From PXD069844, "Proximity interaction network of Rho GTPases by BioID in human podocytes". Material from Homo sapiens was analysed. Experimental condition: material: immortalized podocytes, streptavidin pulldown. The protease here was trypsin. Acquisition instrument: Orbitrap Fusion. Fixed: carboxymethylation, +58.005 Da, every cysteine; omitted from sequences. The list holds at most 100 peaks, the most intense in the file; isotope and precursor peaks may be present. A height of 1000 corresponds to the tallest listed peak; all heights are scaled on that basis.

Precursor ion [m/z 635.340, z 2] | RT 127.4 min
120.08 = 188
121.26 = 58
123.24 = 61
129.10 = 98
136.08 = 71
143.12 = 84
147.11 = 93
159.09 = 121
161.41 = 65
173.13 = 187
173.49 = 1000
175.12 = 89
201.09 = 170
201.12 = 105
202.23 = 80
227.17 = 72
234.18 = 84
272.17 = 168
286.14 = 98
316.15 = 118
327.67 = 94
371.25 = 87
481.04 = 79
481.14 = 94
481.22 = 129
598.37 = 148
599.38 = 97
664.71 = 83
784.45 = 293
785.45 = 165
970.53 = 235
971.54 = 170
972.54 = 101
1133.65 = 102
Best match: AEVWWNLVPR (very high, 99%)
Formula: C61H88N16O14; Calculated mass: 1268.6666 Da; Share of listed intensity explained: 38%; Bonds covered: 7 of 9; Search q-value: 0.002; Precursor neutral mass: 1268.665 Da; Peptide ends: one end was not made by the enzyme; Residues whose order the peaks leave open: A1-E2, N6-L7
Interpreted peaks:
immonium W: 159.09
y1: 175.12
b2: 201.09
y2: 272.17
y3: 371.25
y5: 598.37
y5 isotope: 599.38
y6: 784.45
y6 isotope: 785.45
y7: 970.53
y7 isotope: 971.54
y7 2nd isotope: 972.54